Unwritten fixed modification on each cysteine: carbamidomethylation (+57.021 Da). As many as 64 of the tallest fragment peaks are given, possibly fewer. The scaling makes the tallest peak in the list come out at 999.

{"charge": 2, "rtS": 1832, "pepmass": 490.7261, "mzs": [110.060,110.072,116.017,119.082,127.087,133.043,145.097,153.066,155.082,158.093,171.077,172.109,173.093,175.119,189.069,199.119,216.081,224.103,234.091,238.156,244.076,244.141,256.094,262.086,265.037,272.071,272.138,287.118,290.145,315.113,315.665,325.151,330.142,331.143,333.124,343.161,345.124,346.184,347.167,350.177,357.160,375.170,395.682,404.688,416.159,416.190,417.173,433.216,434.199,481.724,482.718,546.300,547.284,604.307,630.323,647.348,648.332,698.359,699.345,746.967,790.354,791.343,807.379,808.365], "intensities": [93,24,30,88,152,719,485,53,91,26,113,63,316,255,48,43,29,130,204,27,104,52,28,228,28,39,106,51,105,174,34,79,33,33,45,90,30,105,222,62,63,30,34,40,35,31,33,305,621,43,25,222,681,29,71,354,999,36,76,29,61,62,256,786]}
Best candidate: ATCTLSGN(+0.98)R
Posterior probability: 98%
PTMs: deamidation on N8
Elemental formula: C37H65N13O16S
Theoretical neutral mass: 979.4393 Da
Error: -1.7 ppm
Backbone bonds with an ion: 7 of 8
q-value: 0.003
Protein match: Mitochondrial antiviral-signaling protein (MAVS, Q7Z434)
Organism: Homo sapiens
Order not fixed by the main ion series: A1-T2
Annotation: imm(C(cam)) 133.043, a2 145.097, b2-H2O 155.082, y1-NH3 158.093, b2 173.093, y1 175.119, TC-CO internal 234.091, TC-H2O internal 244.076, TC internal 262.086, y2-H2O 272.138, y2 290.145, b3-H2O 315.113, y6-H2O 2+ 315.665, y3-NH3 330.142, b3 333.124, y3 347.167, CTL-H2O internal 357.160, CTL internal 375.170, y7-H2O 2+ 395.682, y7 2+ 404.688, b4-H2O 416.159, y4-H2O 416.190, y4-NH3 417.173, y4 434.199, parent-H2O 2+ 481.724, y5 547.284, y6-H2O 630.323, y6 648.332, y7-H2O 790.354, y7-NH3 791.343, y7 808.365

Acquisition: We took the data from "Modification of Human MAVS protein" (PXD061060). This one is from Homo sapiens. Conditions of this sample: strain: HEK293; material: immunoprecipitated MAVS protein gel band; genotype: MAVS overexpression (plasmid transfection); time: 24 h after transfection; extract: MAVS immunoprecipitation, in-gel trypsin digest. The digestion used trypsin. The instrument in this experiment was Orbitrap Exploris 480; ions were fragmented by HCD.